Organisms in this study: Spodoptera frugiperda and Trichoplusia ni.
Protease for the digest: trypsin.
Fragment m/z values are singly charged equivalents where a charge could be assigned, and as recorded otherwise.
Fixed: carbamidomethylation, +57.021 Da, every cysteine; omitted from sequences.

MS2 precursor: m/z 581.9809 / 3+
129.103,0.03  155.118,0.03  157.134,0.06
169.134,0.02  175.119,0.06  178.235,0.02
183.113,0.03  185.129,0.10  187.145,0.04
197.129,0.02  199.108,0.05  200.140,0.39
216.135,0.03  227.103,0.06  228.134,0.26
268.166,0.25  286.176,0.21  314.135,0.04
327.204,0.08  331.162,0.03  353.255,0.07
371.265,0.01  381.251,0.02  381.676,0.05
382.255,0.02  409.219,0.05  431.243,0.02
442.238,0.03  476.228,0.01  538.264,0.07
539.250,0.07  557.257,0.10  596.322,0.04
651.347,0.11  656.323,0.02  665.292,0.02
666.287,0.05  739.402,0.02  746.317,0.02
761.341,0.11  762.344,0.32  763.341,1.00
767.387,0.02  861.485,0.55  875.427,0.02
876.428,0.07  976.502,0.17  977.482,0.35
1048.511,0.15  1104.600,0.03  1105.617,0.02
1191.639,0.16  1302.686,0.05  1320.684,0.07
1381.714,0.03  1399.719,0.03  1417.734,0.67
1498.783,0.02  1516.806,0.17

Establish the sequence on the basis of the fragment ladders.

Neutral precursor mass: 1742.921 Da, from m/z 581.9809 at charge 3+.

Take water plus a proton (19.018) as the start and read the y series from the C-terminus:
y1 175.119: +156.101 = R
y3 409.219: +234.100 = a gap that fits A + Y, or F + S, or H + P (order open)
y4 538.264: +129.045 = E
y5 651.347: +113.083 = L/I
y7 861.485: +210.138 = a gap that fits L/I + P (order open)
y8 976.502: +115.017 = D
y9 1104.600: +128.098 = K
y10 1191.639: +87.039 = S
y11 1320.684: +129.045 = E
y12 1417.734: +97.050 = P
y13 1516.806: +99.072 = V
Whole peptide (MH+) minus the last y ion: 227.12 = a gap that fits A + R, or L/I + N, or Q + V (order open)

Stepping through the b ions from the N-terminus, beginning from a proton (1.007):
b2 228.134: +227.127 = a gap that fits A + R, or L/I + N, or Q + V (order open)
b3 327.204: +99.070 = V

What the steps support is [gap 227.127]VPESKD[gap 210.138]LE[gap 234.100]R; they leave the rest open. L stands for leucine or isoleucine, which have the same mass.

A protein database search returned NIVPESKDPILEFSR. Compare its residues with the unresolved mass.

Gap 227.127 -> NI (227.127)
Gap 210.138 -> PI (210.137)
Gap 234.100 -> FS (234.100)
The peptide's calculated mass is 1742.920 Da.

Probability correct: 0.99
Annotated peaks:
175.12 y1
409.22 y3
538.26 y4
651.35 y5
861.49 y7
431.24 y7²⁺
976.50 y8
1104.60 y9
1191.64 y10
596.32 y10²⁺
1320.68 y11
1417.73 y12
1516.81 y13
228.13 b2
327.20 b3
1302.69 y11-H2O
1399.72 y12-H2O
1498.78 y13-H2O
200.14 a2
169.13 int VP-CO
197.13 int VP
199.11 int PE-CO
216.14 int SK
227.10 int PE
314.14 int PES
331.16 int SKD
557.26 int PESKD